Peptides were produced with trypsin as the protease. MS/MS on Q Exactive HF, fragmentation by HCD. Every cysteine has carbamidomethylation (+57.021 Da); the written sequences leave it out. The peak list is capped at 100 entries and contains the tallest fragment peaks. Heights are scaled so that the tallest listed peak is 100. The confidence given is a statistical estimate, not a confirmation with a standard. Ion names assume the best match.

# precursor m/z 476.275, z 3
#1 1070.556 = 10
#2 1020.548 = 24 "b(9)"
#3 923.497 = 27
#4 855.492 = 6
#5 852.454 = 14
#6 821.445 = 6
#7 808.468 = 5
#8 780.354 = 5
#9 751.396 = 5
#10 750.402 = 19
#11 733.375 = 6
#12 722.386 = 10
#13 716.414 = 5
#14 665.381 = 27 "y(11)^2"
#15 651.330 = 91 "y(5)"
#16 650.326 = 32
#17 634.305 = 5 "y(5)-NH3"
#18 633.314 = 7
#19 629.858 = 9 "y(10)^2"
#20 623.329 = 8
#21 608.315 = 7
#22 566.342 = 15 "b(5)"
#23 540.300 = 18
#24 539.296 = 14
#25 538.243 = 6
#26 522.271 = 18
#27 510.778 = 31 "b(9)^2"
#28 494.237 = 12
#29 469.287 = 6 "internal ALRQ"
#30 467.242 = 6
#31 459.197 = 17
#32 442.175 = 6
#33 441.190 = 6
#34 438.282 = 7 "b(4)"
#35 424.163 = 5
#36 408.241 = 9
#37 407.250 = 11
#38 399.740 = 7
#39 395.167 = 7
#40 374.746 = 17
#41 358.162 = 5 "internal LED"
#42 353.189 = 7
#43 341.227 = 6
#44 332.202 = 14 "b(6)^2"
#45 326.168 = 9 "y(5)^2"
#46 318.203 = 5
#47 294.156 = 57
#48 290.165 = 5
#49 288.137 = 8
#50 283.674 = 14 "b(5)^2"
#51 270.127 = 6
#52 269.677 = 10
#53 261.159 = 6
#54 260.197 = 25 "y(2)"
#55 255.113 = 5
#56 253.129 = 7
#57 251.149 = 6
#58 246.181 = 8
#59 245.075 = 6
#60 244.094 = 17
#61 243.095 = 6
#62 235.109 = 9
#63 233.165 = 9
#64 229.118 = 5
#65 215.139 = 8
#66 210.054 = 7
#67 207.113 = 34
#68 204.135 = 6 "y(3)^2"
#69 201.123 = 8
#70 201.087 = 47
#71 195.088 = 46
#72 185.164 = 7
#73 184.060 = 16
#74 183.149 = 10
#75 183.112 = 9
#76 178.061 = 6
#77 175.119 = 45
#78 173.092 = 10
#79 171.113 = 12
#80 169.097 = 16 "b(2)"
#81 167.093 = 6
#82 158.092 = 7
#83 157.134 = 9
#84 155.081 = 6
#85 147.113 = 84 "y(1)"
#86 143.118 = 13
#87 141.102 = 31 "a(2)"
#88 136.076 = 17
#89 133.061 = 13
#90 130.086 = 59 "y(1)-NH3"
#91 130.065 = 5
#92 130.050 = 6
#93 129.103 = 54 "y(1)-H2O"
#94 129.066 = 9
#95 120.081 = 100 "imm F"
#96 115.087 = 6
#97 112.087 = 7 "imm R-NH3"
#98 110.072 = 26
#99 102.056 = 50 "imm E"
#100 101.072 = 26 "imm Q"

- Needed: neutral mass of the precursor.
  Multiplying (m/z − 1.00728) by 3 gives a neutral mass of 1425.803 Da.

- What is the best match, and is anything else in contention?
  PALRQPLEDFLK
Confidence: confident, 99%

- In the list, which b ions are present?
  b2, b4, b5, b6 and b9.

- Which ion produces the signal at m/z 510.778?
  m/z 510.778 is identified as b(9)^2, representing the first 9 residues (PALRQPLED), charge 2+.